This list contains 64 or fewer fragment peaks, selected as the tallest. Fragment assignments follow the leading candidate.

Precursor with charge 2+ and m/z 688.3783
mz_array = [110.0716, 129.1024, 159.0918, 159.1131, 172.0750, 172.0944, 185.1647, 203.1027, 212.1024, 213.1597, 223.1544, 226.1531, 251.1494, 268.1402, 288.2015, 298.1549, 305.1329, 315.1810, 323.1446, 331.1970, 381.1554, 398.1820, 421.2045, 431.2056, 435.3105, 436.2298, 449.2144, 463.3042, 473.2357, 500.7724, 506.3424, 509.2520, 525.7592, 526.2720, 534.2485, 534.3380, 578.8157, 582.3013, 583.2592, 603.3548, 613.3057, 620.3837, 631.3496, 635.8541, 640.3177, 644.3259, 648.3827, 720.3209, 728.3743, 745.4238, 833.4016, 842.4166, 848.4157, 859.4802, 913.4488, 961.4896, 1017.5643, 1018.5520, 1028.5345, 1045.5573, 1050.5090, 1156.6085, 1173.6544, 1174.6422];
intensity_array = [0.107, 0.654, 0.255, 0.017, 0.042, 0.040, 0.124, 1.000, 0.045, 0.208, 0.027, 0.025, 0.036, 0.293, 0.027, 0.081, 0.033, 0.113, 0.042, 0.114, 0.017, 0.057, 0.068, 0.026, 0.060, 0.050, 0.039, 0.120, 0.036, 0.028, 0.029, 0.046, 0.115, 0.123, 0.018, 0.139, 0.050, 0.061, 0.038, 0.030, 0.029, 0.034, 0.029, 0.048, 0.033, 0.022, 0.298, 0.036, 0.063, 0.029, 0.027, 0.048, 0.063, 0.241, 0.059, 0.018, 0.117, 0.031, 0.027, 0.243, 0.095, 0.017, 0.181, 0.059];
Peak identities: {"203.1027": "y2+ +PS", "331.1970": "y3+ +K", "728.3743": "y6+ +PNW", "842.4166": "y7+ +N", "913.4488": "y8+ +A", "1050.5090": "y9+ +H", "525.7592": "y9++", "582.3013": "y10++ +I", "213.1597": "b2+ +VL", "463.3042": "b4+ +IH", "534.3380": "b5+ +A", "648.3827": "b6+ +N", "859.4802": "b8+ +PN", "1045.5573": "b9+ +W", "1173.6544": "b10+ +K", "635.8541": "b11++ +P", "613.3057": "y5-H2O+", "631.3496": "b6-NH3+", "1028.5345": "b9-NH3+", "578.8157": "b10-NH3++", "185.1647": "a2+", "435.3105": "a4+", "506.3424": "a5+", "620.3837": "a6+", "1017.5643": "a9+", "212.1024": "internal NP", "223.1544": "internal IH-CO", "226.1531": "internal KP", "251.1494": "internal IH", "315.1810": "internal WK", "323.1446": "internal HAN", "398.1820": "internal PNW", "436.2298": "internal IHAN", "110.0716": "imm(H)", "159.0918": "imm(W)"}
Call: VLIHANPNWKPS
Match probability: 99%
Could also be: none close
Modifications: none; Elemental formula: C64H98N18O16; Explained intensity: 68%; Protein: Sorbitol dehydrogenase (PSYICH_LOCUS7448, A0A9P0CUC1); Organism: Psylliodes chrysocephalus; Neutral mass: 1374.742 Da; Order not fixed by the main ion series: V1-L2, P7-N8

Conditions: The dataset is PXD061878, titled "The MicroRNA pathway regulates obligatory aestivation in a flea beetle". The sample was sourced from Psylliodes chrysocephalus. Sample details: material: whole body, adult females (pool of 4). Protease: trypsin. Mass spectrometer Q Exactive, fragmentation HCD.